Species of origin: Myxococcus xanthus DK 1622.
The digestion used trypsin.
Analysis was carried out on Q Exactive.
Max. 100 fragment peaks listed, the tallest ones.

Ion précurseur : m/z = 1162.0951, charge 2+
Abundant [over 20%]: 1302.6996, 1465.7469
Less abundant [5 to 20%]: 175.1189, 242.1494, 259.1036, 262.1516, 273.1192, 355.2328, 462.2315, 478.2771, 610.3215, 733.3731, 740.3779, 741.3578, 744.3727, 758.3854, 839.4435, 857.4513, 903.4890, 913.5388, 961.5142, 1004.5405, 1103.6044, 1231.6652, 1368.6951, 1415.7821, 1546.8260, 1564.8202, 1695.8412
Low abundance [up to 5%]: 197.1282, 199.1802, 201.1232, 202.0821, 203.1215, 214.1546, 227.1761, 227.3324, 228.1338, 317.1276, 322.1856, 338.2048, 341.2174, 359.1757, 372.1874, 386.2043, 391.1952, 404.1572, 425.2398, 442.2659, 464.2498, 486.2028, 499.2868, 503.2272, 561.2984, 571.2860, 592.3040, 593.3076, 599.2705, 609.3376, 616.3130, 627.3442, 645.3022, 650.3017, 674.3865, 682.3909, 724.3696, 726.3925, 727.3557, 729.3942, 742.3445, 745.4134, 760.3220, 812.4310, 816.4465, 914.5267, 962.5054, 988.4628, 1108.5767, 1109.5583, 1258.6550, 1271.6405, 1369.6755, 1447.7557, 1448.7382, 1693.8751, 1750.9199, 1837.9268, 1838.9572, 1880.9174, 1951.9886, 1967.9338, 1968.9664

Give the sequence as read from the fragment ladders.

Precursor neutral mass is 2322.176 Da (m/z 1162.0951, charge state 2+).

y series, reading in from the C-terminus, initial value water plus a proton (19.018):
y1 175.1189: +156.1011 = R
y2 262.1516: +87.0327 = S
y3 391.1952: +129.0436 = E
y4 462.2315: +71.0363 = A
y5 561.2984: +99.0669 = V
y6 674.3865: +113.0881 = L/I
y7 745.4134: +71.0269 = A
y9 903.4890: +158.0756 = possibly A + S, or G + T
y10 1004.5405: +101.0515 = T
y11 1103.6044: +99.0639 = V
y12 1231.6652: +128.0608 = Q
y13 1302.6996: +71.0344 = A
y14 1415.7821: +113.0825 = L/I
y15 1546.8260: +131.0439 = M
y17 1750.9199: +204.0939 = possibly F + G
y19 1951.9886: +201.0687 = possibly N + S
Taking the last y ion from MH+ leaves 371.19 = an unresolved gap

b ladder, starting at 1.007 for a proton, read from the N-terminus:
b2 202.0821: +201.0748 = possibly N + S
b3 259.1036: +57.0215 = G
b4 372.1874: +113.0838 = L/I

So far the sequence reads [201.0748 Da]GL[201.0687 Da][204.0939 Da]MLAQVT[158.0756 Da]ALVAESR, with masses in place of the unread parts. Leu and Ile weigh the same, so both are written L.

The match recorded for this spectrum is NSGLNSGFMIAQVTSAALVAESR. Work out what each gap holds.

The gap of 201.0748 is NS, calculated 201.075.
The gap of 201.0687 is NS, calculated 201.075.
The gap of 204.0939 is GF, calculated 204.090.
The gap of 158.0756 is SA, calculated 158.069.
Calculated mass 2322.164 Da; observed 2322.176 Da.

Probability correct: 0.99
Labelled peaks: y1+ = 175.12 | y2+ = 262.15 | y3+ = 391.20 | y4+ = 462.23 | y5+ = 561.30 | y6+ = 674.39 | y7+ = 745.41 | y9+ = 903.49 | y10+ = 1004.54 | y11+ = 1103.60 | y12+ = 1231.67 | y13+ = 1302.70 | y14+ = 1415.78 | y15+ = 1546.83 | y17+ = 1750.92 | y19+ = 1951.99 | b2+ = 202.08 | b3+ = 259.10 | b4+ = 372.19 | b8-NH3+ = 760.32 | int(AALV) = 355.23